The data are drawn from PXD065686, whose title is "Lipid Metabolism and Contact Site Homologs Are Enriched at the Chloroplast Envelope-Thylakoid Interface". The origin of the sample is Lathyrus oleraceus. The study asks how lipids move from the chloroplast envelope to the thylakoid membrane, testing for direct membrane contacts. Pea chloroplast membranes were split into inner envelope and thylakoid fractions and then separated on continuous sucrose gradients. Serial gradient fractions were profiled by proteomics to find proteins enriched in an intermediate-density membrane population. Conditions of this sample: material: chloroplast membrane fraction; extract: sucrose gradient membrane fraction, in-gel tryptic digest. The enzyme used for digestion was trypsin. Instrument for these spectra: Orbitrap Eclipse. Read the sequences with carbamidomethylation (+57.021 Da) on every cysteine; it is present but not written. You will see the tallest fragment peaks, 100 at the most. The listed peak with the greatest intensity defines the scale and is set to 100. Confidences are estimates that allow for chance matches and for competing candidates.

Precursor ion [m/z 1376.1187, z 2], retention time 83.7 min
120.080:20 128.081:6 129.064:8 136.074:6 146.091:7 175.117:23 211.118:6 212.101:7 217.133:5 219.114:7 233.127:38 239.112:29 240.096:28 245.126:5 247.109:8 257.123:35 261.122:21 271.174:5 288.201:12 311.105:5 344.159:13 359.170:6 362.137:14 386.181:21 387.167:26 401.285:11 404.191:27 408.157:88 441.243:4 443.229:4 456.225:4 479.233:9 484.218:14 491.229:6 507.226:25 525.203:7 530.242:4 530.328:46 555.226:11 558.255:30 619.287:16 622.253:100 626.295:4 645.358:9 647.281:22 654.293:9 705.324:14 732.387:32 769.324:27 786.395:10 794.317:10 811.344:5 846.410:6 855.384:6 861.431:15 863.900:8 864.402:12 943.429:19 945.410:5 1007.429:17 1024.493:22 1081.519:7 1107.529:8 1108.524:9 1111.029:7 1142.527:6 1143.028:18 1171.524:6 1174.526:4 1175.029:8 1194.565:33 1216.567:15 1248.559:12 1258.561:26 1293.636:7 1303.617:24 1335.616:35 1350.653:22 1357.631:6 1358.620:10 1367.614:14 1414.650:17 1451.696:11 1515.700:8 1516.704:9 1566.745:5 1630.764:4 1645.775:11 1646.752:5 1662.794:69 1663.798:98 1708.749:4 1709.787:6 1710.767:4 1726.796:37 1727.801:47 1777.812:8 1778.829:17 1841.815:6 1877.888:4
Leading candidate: QQFPYM[Oxidation]VDPNTGVSM[Oxidation]YESDEIIR (confidence 0.99)
Calculated mass: 2750.2204 Da
Explained intensity: 71%
Backbone bonds with an ion: 18 of 22
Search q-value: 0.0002
From protein: GST N-terminal domain-containing protein (KIW84_062223, A0A9D4W6H8)
Stretches of unproven order: P4-M6, P9-N10
Marked peaks:
m/z 175.117: y1
m/z 288.201: y2
m/z 401.285: y3
m/z 530.328: y4
m/z 645.358: y5
m/z 732.387: y6
m/z 861.431: y7
m/z 1024.493: y8
m/z 1171.524: y9
m/z 1258.561: y10
m/z 1357.631: y11
m/z 1414.650: y12
m/z 1515.700: y13
m/z 1726.796: y15
m/z 863.900: y15²⁺
m/z 1841.815: y16
m/z 1174.526: y20²⁺
m/z 257.123: b2
m/z 404.191: b3
m/z 811.344: b6
m/z 271.174: y2-NH3
m/z 1107.529: y9-CH4SO
m/z 1194.565: y10-CH4SO
m/z 1293.636: y11-CH4SO
m/z 1350.653: y12-CH4SO
m/z 1451.696: y13-CH4SO
m/z 1662.794: y15-CH4SO
m/z 855.384: y15-NH3²⁺
m/z 1777.812: y16-CH4SO
m/z 1142.527: y20-CH4SO²⁺
m/z 239.112: b2-H2O
m/z 240.096: b2-NH3
m/z 386.181: b3-H2O
m/z 387.167: b3-NH3
m/z 484.218: b4-NH3
m/z 647.281: b5-NH3
m/z 794.317: b6-NH3
m/z 846.410: b7-CH4SO
m/z 1007.429: b8-H2O
m/z 1516.704: b14-CH4SO
m/z 1367.614: prec-NH3²⁺
m/z 362.137: internal-M[Oxidation]VD
m/z 408.157: internal-PYM[Oxidation]
m/z 507.226: internal-PYM[Oxidation]V
m/z 525.203: internal-YM[Oxidation]VD
m/z 555.226: internal-FPYM[Oxidation]
m/z 622.253: internal-PYM[Oxidation]VD
m/z 120.080: imm. F
m/z 136.074: imm. Y
m/z 864.402: y15²⁺ 13C
m/z 1108.524: y9-CH4SO 13C
m/z 1175.029: y20²⁺ 13C
m/z 1663.798: y15-CH4SO 13C
m/z 1727.801: y15 13C
m/z 1778.829: y16-CH4SO 13C